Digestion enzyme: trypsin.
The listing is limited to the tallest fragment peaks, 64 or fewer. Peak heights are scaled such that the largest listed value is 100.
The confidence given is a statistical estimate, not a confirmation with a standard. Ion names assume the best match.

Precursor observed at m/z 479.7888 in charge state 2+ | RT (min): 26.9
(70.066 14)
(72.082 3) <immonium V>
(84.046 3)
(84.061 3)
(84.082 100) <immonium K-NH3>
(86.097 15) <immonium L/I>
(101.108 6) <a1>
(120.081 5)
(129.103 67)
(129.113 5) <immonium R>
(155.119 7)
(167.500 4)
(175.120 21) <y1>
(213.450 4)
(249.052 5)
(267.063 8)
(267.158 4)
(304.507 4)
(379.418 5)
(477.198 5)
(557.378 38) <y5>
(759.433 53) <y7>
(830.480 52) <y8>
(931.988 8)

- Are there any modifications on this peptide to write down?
  No, none to report.

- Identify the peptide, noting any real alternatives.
  KASDVLAVR - almost certain

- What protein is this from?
  Pyruvate kinase PKLR (Pklr, P12928), residues 290 to 298.

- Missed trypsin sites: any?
  It contains 1, located after K1.

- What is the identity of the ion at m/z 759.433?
  Peak m/z 759.433 -> y7: the last 7 residues (SDVLAVR), charge 1+.